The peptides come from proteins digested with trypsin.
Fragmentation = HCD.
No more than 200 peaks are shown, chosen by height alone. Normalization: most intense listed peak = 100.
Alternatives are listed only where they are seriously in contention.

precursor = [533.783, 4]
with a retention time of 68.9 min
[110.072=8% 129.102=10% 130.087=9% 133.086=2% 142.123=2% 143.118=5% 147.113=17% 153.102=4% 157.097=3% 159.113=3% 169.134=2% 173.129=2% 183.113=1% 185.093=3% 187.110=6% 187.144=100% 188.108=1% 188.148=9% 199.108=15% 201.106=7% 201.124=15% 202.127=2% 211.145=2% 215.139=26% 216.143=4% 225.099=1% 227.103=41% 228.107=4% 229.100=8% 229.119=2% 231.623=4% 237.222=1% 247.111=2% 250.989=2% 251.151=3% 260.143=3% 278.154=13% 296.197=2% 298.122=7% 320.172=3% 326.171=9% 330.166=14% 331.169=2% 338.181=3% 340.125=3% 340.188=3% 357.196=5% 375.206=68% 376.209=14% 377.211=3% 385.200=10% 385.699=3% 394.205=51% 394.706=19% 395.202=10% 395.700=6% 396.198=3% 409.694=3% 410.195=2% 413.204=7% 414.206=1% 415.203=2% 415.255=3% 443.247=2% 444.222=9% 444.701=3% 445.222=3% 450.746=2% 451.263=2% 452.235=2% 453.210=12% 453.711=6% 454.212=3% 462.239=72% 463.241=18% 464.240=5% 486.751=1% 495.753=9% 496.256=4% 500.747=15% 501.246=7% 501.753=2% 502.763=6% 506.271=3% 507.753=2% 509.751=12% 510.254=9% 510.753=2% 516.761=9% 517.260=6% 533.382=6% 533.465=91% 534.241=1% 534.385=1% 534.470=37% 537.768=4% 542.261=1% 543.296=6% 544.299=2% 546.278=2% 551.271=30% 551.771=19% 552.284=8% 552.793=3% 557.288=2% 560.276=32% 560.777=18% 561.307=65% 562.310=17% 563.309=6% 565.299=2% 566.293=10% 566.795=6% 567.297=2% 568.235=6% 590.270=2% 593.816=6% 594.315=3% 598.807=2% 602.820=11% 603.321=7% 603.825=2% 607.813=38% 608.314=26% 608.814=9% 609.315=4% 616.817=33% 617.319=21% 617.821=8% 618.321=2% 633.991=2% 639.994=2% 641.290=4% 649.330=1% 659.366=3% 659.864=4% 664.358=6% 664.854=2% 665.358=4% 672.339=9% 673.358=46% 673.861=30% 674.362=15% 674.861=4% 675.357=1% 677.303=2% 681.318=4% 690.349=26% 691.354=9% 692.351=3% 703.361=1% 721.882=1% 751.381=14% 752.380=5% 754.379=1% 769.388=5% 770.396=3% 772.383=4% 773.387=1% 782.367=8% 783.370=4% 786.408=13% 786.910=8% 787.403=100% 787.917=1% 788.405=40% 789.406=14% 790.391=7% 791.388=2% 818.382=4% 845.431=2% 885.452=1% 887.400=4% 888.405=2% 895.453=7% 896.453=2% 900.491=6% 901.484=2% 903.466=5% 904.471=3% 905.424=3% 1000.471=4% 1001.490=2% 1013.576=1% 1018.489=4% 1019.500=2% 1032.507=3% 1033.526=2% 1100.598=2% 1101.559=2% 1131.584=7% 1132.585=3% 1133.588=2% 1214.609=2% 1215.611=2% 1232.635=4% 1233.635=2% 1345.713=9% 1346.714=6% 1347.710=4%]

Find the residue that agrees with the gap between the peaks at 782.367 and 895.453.
The match is leucine or isoleucine (L/I): gap 113.086, residue mass 113.084.

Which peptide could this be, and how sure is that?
{"TLN(deam)ISHDLHSLLPEVSPMK": "99%"}

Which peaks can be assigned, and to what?
187.144 [a2], 787.403 [y7], 462.239 [y4], 375.206 [y3], 561.307 [y5], 394.205 [y7 2+], 673.358 [b12 2+], 227.103 [int(PE)], 788.405 [y7 isotope], 607.813 [b11-H2O 2+], 616.817 [b11 2+], 560.276 [b10 2+], 673.861 [b12 2+ isotope], 551.271 [b10-H2O 2+], 215.139 [b2], 608.314 [b11-H2O 2+ isotope], 690.349 [y6], 617.319 [b11 2+ isotope], 551.771 [b10-H2O 2+ isotope], 394.706 [y7 2+ isotope], 463.241 [y4 isotope], 560.777 [b10 2+ isotope], 562.310 [y5 isotope], 147.113 [y1], 674.362 [b12 2+ 2nd isotope], 201.124 [int(IS)], 199.108 [int(PE-CO)], 330.166 [b3], 376.209 [y3 isotope], 789.406 [y7 2nd isotope], 278.154 [y2], 786.408 [b14 2+], 453.210 [int(N(deam)ISH)], 129.102 [y1-H2O], 385.200 [y7-H2O 2+], 691.354 [y6 isotope], 516.761 [b9 2+], 672.339 [y6-H2O], 188.148 [a2 isotope], 510.254 [int(PEVSP)], 1345.713 [b12], 130.087 [y1-NH3], 326.171 [int(PEV)], 608.814 [b11-H2O 2+ 2nd isotope], 617.821 [b11 2+ 2nd isotope], 786.910 [b14 2+ isotope], 782.367 [b7], 110.072 [immonium H], 229.100 [int(PM)], 201.106 [int(PM-CO)], 895.453 [b8], 413.204 [int(PEVS)], 1346.714 [b12 isotope], 543.296 [y5-H2O], 900.491 [y8], 517.260 [b9 2+ isotope], 563.309 [y5 2nd isotope], 664.358 [b12-H2O 2+], 187.110 [int(VS)], 357.196 [y3-H2O], 769.388 [y7-H2O], 609.315 [b11-H2O 2+ 3rd isotope], 231.623 [y4 2+], 674.861 [b12 2+ 3rd isotope], 783.370 [b7 isotope], 1232.635 [b11], 1347.710 [b12 2nd isotope], 216.143 [b2 isotope], 228.107 [int(PE) isotope], 385.699 [y7-H2O 2+ isotope], 185.093 [int(SP)], 377.211 [y3 2nd isotope], 251.151 [int(LH)], 320.172 [int(ISH-H2O)], 338.181 [int(ISH)], 340.125 [int(SHD)], 260.143 [y2-H2O], 159.113 [int(VS-CO)], 1032.507 [b9], 340.188 [int(LPE)], 692.351 [y6 2nd isotope], 770.396 [y7-H2O isotope], 415.255 [a4], 454.212 [int(N(deam)ISH) isotope], 157.097 [int(SP-CO)], 618.321 [b11 2+ 3rd isotope], 450.746 [y8 2+], 1214.609 [b11-H2O], 639.994 [y17 3+], 443.247 [b4], 202.127 [int(IS) isotope], 451.263 [int(LHSL)], 229.119 [int(LN(deam))], 507.753 [b9-H2O 2+], 896.453 [b8 isotope], 173.129 [int(IS-CO)], 1233.635 [b11 isotope], 845.431 [y15 2+], 544.299 [y5-H2O isotope], 1100.598 [y10], 211.145 [int(LP)], 664.854 [b12-H2O 2+ isotope], 415.203 [int(VSPM)], 331.169 [b3 isotope], 1215.611 [b11-H2O isotope], 225.099 [int(SH)], 1013.576 [y9], 188.108 [y3 2+], 183.113 [int(IS-H2O)], 414.206 [int(PEVS) isotope], 649.330 [b6-H2O], 754.379 [a7], 721.882 [b13 2+]

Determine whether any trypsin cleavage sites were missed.
Zero.

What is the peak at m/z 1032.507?
m/z 1032.507: b9, the first 9 residues (TLNISHDLH), charge 1+.